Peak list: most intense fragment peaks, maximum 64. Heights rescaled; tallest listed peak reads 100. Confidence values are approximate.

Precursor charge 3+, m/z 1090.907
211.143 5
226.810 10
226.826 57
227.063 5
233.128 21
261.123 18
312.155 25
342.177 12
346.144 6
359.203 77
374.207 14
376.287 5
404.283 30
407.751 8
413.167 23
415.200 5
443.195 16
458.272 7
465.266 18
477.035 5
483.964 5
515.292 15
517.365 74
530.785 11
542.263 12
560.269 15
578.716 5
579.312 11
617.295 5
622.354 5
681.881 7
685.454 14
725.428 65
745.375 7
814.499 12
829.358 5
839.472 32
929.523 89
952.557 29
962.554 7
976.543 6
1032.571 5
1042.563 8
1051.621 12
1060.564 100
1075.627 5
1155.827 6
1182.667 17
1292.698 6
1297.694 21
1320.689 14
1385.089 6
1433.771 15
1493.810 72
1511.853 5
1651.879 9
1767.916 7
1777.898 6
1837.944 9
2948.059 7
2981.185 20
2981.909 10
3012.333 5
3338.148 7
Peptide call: [+304.2071]-VLPAEDMPYLADGTPVDMVLNPLGVPSR [high, 99%]
Monoisotopic mass: 3269.7001 Da
Explained intensity: 78%
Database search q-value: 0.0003
Source protein: DNA-directed RNA polymerase subunit beta (rpoB, Q6MJ09)
Position in protein: 1120-1147
Precursor neutral mass: 3269.699 Da
Residues whose order the peaks leave open: P3-A4, P8-Y9, A11-D12, G13-T14, P15-V16, P22-L23, P26-R28
Peak identities:
b7: 1060.56
b6: 929.52
y3: 359.20
b2: 517.37
y14: 1493.81
y7: 725.43
y8: 839.47
b1: 404.28
y9: 952.56
int. PVD: 312.16
int. PAED: 413.17
int. PY-CO: 233.13
y12: 1297.69
int. PY: 261.12
y11: 1182.67
int. PVDM: 443.20
int. PYLAD: 560.27
b10: 1433.77
y5: 515.29
int. PYL: 374.21
b4: 685.45
b9: 1320.69
int. PVDMV: 542.26
b5: 814.50
y3-NH3: 342.18
y10: 1051.62
y18: 1837.94
y16: 1651.88
b7-H2O: 1042.56
y4: 458.27
b14: 1777.90
int. VDM: 346.14
a7: 1032.57
int. PYLADG: 617.30
a1: 376.29
int. LP: 211.14

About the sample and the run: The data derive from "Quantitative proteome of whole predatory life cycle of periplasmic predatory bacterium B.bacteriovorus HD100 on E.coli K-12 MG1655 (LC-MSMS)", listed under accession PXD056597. The biological source of the sample is Bdellovibrio bacteriovorus HD100. Experimental condition: strain: HD100 and K-12 MG1655; material: cell pellet; genotype: wild type; medium: Ca/HEPES buffer. Proteolytic enzyme: trypsin. The data come from Orbitrap Fusion Lumos.